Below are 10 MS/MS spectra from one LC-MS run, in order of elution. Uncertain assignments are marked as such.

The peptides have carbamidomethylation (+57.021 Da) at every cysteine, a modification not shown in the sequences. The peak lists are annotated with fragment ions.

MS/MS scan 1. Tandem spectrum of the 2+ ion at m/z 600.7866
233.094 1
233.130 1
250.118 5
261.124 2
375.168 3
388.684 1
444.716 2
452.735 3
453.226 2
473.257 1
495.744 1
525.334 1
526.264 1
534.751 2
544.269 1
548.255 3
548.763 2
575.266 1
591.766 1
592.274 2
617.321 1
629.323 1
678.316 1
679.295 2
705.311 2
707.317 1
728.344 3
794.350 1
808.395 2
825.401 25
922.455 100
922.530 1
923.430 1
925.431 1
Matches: unidentified

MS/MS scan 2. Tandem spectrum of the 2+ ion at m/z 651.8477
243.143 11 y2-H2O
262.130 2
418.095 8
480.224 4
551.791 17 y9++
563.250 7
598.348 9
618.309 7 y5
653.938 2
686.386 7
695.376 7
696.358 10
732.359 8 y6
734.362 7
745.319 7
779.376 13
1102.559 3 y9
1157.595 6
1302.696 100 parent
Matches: {"SLLEKNDIENK": "highly likely"}

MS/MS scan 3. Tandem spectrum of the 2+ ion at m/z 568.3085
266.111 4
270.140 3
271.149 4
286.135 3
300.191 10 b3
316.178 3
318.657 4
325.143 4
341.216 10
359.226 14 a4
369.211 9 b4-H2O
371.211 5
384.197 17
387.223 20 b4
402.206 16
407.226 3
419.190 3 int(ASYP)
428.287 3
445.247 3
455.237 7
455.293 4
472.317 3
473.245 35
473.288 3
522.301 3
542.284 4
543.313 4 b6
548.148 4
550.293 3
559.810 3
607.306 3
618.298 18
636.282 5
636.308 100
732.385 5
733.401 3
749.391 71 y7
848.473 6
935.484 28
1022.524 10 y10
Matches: {"IVSSVGASYPR": "less likely"}

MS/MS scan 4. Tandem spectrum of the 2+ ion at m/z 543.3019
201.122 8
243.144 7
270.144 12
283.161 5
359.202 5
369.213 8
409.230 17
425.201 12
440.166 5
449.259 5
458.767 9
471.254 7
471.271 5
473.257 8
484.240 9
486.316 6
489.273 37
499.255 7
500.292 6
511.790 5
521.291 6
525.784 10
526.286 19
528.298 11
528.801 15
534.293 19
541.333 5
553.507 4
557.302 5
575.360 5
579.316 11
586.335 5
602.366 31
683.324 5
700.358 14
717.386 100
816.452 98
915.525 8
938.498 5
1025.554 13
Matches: not identified

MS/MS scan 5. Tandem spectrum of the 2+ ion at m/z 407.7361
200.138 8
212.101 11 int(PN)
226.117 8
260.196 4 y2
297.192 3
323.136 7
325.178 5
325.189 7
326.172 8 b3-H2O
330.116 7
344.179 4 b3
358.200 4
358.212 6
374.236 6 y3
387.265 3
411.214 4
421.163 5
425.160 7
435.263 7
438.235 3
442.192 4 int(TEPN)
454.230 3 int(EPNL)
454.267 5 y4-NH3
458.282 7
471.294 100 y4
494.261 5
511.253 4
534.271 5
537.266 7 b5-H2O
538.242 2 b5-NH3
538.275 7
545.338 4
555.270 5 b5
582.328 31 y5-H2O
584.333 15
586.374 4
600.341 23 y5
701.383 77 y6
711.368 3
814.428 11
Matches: {"LTEPNLK": "about even", "LTPENLK": "less likely"}

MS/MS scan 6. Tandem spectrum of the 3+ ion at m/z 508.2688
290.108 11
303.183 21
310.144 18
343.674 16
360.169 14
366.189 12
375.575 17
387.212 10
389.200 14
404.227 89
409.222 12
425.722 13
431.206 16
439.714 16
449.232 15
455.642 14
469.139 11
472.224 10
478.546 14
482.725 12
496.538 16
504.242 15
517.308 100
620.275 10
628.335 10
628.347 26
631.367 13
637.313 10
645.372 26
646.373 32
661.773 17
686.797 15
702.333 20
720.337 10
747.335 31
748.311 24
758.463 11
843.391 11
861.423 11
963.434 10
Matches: unidentified

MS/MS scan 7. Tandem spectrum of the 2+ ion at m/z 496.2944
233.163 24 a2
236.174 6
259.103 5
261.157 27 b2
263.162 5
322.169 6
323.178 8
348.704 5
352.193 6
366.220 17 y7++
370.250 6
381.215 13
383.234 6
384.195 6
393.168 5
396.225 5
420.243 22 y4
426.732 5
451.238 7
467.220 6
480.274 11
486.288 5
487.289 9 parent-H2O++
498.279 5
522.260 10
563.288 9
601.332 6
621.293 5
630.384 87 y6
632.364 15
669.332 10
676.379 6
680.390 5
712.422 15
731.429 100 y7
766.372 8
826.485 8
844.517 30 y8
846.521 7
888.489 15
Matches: {"FLTPLSVSK": "more likely than not"}

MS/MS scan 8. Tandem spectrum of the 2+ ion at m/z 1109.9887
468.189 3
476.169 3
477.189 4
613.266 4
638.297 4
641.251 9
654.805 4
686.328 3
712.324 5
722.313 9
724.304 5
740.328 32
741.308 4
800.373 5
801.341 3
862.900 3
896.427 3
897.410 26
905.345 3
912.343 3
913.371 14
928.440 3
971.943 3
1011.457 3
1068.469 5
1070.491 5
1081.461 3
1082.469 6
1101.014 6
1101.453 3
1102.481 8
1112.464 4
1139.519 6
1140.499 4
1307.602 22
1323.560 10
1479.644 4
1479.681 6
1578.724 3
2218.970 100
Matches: no peptide assigned

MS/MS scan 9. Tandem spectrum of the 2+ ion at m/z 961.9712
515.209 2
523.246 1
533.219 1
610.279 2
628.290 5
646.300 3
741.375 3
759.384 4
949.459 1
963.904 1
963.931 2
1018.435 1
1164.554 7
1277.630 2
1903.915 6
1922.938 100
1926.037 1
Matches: no confident match

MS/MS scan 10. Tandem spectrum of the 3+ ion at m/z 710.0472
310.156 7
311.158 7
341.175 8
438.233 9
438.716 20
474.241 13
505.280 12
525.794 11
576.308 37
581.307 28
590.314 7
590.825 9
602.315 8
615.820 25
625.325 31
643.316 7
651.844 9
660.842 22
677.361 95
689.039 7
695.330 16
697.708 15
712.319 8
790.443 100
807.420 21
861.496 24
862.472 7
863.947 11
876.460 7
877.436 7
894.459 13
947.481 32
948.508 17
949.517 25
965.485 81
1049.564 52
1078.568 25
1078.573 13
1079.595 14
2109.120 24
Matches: no confident match
Seems to contain ions of: TAHPMGVLSALTSALTAFNPK [z=3] - y4 505.280, y6 677.361, y7 790.443, b8 807.420, b10 965.485, y10 1049.564, b11 1078.573

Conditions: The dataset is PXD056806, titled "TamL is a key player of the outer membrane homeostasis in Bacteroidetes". The sample is from Flavobacterium johnsoniae. The sample: medium: CYE medium. The sample was digested using trypsin. Source instrument: timsTOF Pro.